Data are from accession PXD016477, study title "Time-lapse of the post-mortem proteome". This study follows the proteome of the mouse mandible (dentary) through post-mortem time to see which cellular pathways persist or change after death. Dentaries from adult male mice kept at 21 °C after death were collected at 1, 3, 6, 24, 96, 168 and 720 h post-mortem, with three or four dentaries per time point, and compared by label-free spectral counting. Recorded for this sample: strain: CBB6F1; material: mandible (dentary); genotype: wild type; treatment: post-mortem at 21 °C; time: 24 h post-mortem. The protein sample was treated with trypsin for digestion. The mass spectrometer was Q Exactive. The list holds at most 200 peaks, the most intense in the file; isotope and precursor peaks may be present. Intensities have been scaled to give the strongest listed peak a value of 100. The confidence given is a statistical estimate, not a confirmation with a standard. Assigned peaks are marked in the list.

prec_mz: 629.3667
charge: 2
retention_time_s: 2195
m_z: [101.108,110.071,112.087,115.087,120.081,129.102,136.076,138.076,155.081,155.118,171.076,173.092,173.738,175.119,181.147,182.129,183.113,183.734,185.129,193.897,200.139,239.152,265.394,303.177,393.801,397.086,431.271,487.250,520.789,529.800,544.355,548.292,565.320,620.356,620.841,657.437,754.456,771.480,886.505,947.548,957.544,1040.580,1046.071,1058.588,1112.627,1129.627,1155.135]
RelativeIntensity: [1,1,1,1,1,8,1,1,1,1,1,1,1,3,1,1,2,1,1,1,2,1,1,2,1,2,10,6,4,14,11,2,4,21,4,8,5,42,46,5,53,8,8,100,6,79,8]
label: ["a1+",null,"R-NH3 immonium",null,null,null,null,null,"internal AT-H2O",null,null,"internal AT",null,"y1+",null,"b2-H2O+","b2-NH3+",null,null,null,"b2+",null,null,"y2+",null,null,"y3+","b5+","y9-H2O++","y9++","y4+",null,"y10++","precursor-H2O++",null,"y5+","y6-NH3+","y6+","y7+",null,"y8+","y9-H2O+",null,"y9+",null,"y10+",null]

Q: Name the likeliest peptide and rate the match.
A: KATADNLIKQR
ID confidence: 0.99

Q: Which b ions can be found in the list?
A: b2 and b5.

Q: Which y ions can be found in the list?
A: y1, y2, y3, y4, y5, y6, y7, y8, y9 and y10.

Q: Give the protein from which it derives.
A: Enoyl-CoA delta isomerase 1, mitochondrial (Eci1, P42125), residues 247 to 257.